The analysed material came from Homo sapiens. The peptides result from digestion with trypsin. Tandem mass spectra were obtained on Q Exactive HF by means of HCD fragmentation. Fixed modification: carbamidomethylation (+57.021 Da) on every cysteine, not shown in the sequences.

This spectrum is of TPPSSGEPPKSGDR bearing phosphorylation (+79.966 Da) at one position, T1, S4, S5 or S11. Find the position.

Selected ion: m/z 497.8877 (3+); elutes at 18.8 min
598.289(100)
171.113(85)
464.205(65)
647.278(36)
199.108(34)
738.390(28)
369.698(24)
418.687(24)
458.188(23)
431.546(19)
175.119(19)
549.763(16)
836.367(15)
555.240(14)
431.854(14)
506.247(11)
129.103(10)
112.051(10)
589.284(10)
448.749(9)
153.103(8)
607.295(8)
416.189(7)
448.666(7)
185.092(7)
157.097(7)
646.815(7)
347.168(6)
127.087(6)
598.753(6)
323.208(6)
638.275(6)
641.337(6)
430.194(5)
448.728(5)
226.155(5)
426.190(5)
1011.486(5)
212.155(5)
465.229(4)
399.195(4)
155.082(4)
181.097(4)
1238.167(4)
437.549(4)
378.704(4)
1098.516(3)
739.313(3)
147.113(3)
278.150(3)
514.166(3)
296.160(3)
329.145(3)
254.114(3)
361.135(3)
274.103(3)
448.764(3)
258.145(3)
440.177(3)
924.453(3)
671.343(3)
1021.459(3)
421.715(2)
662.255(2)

S11 accounts for y7++ at 418.687, y6+ at 739.313 and y7+ at 836.367, which S5 cannot do. The observation of y7++ at 418.687, y10++ at 555.240 and y7+ at 836.367 is consistent with S11 and inconsistent with S4. Putting the modification on S11 matches b2+ at 199.108, y7++ at 418.687 and y12++ at 647.278; putting it on T1 does not. The modification lies on S11, hence TPPSSGEPPKS[Phospho]GDR.

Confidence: firm
Peak identities: int. PS-CO 157.097, a2+ 171.113, y1+ 175.119, b2-H2O+ 181.097, int. PS 185.092, b2+ 199.108, int. PK 226.155, int. SGE 274.103, b3-H2O+ 278.150, b3+ 296.160, int. PPK 323.208, int. PSSG 329.145, y3+ 347.168, int. SSGE 361.135, y7-H3PO4++ 369.698, y4-H3PO4+ 416.189, y7++ 418.687, y12+++ 431.854, int. PSSGE 458.188, y13+++ 464.205, precursor-H3PO4+++ 465.229, y10-H3PO4++ 506.247, y4+ 514.166, y11-H3PO4++ 549.763, y10++ 555.240, y12-H3PO4++ 598.289, y11++ 598.753, b7-H2O+ 638.275, y6-H3PO4+ 641.337, y13-H3PO4++ 646.815, y12++ 647.278, int. PPKS[Phospho]GD 662.255, y7-H3PO4+ 738.390, y6+ 739.313, y7+ 836.367, y9-H3PO4+ 924.453, y10-H3PO4+ 1011.486, y11-H3PO4+ 1098.516